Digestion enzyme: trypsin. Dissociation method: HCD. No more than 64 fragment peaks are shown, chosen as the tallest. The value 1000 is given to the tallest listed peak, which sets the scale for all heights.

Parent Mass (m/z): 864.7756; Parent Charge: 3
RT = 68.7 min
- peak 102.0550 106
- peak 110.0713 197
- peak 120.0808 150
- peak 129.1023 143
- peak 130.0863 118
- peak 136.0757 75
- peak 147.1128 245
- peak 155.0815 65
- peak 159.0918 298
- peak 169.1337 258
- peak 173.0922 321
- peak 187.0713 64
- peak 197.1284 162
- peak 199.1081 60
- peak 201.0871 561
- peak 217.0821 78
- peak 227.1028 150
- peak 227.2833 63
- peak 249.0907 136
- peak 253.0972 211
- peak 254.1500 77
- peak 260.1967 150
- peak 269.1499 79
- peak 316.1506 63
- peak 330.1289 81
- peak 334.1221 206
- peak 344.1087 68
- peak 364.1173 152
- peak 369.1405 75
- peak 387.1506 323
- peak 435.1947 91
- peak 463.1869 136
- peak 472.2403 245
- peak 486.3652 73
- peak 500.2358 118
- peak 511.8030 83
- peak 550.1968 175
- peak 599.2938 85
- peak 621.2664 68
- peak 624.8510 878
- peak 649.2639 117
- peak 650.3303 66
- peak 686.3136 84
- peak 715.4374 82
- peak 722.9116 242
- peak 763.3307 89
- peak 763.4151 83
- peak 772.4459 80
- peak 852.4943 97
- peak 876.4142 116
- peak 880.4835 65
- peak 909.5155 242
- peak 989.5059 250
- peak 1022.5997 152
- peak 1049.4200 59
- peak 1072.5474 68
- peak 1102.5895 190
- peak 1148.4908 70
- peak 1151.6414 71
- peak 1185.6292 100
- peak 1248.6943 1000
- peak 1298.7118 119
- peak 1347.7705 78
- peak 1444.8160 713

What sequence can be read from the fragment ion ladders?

The precursor, m/z 864.7756 with charge state 3+, has neutral mass 2591.305 Da.

y series, read from the C-terminus, starting from water plus a proton (19.018):
y1 147.1128: +128.0950 = K
y2 260.1967: +113.0839 = L/I
y4 486.3652: +226.1685 = tentatively L/I + L/I
y6 715.4374: +229.0722 = perhaps D + N (order unknown)
y7 852.4943: +137.0569 = H
y8 909.5155: +57.0212 = G
y9 1022.5997: +113.0842 = L/I
y10 1151.6414: +129.0417 = E
y11 1248.6943: +97.0529 = P
y12 1347.7705: +99.0762 = V
y13 1444.8160: +97.0455 = P
From the last y ion up to MH+: 1147.50 = a gap, not read here

b ladder, read from the N-terminal end, beginning with a proton (1.007):
b2 201.0871: +200.0798 = perhaps A + E, or C + P (order unknown)
b3 330.1289: +129.0418 = E
b4 387.1506: +57.0217 = G
b5 500.2358: +113.0852 = L/I
b6 686.3136: +186.0778 = W
b ion 1049.4200: +363.1064 = a gap, not read here
b ion 1148.4908: +99.0708 = V

So far the sequence reads <200.0798>EGLW<363.1064>VPVPELGH<229.0722><226.1685>LK, with masses in place of the unread parts. L stands for leucine or isoleucine, which have the same mass.

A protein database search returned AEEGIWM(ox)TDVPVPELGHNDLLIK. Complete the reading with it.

AE weighs 200.080, for the gap of 200.0798.
M(ox)TD weighs 363.110, for the gap of 363.1064.
ND weighs 229.070, for the gap of 229.0722.
LL weighs 226.168, for the gap of 226.1685.
Total: 2591.294 Da calculated, 2591.305 Da from the precursor.

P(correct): 99%
Assigned peaks:
- Imm-E, 102.0550
- Imm-H, 110.0713
- y1-H2O, 129.1023
- y1-NH3, 130.0863
- y1, 147.1128
- Imm-W, 159.0918
- int(VP-CO), 169.1337
- a2, 173.0922
- int(EG), 187.0713
- int(VP), 197.1284
- int(PE-CO), 199.1081
- b2, 201.0871
- int(TD), 217.0821
- int(PE), 227.1028
- int(M(ox)T), 249.0907
- y2, 260.1967
- int(TDV), 316.1506
- b3, 330.1289
- int(WM(ox)), 334.1221
- int(M(ox)TD), 364.1173
- b4-H2O, 369.1405
- b4, 387.1506
- int(M(ox)TDV), 463.1869
- a5, 472.2403
- y4, 486.3652
- b5, 500.2358
- y9++, 511.8030
- int(WM(ox)TD), 550.1968
- y11++, 624.8510
- b6, 686.3136
- y6, 715.4374
- y13++, 722.9116
- y14++, 772.4459
- y7, 852.4943
- y16++, 880.4835
- y8, 909.5155
- y9, 1022.5997
- b9, 1049.4200
- b10, 1148.4908
- y10, 1151.6414
- y11, 1248.6943
- y12, 1347.7705
- y13, 1444.8160